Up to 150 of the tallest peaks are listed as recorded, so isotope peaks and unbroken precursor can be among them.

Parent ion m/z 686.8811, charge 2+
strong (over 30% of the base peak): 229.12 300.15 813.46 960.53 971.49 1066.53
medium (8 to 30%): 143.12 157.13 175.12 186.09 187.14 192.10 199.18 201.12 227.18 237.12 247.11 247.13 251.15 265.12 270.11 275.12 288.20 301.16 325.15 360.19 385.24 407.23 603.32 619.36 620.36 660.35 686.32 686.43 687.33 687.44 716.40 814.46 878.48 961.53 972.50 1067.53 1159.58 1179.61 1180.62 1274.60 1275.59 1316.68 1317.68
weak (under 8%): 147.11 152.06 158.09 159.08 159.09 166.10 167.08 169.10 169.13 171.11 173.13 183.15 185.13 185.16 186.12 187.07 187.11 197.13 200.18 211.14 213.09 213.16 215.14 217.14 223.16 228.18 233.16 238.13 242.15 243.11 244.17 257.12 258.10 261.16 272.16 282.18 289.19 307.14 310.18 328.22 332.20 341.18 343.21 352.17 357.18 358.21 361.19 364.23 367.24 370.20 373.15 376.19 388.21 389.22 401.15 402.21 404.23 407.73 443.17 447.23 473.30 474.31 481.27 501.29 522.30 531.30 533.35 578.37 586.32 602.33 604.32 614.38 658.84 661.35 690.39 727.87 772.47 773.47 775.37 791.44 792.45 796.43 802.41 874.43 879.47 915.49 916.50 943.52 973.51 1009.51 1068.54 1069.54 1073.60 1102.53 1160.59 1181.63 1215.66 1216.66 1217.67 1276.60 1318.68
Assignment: IDAIFPLGAAAGTR [confident, 99%]
Modified residues: none
Calculated monoisotopic mass: 1371.7510 Da
Explained intensity: 31%
Bonds covered: 8 of 13
Protein: Aldo/keto reductase (Rmet_3528, Q1LHH6)
Species: Cupriavidus metallidurans
Observed mass: 1371.748 Da
Peaks accounted for: [(175.12, "y1+"), (404.23, "y4+"), (603.32, "y7+"), (716.40, "y8+"), (813.46, "y9+"), (407.23, "y9++"), (960.53, "y10+"), (1073.60, "y11+"), (229.12, "b2+"), (300.15, "b3+"), (158.09, "y1-NH3+"), (796.43, "y9-NH3+"), (201.12, "a2+"), (272.16, "a3+"), (242.15, "int LGA"), (332.20, "int AIF"), (358.21, "int IFP"), (447.23, "int DAIF"), (301.16, "b3+ iso1"), (407.73, "y9++ iso1"), (604.32, "y7+ iso1"), (814.46, "y9+ iso1"), (961.53, "y10+ iso1")]

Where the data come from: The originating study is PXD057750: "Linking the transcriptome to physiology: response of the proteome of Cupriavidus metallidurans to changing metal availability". The sample under study is from Cupriavidus metallidurans CH34. Recorded for this sample: medium: Tris-buffered mineral salt medium with sodium gluconate. Proteins were cut into peptides with trypsin. Acquisition: HCD on Orbitrap Exploris 480.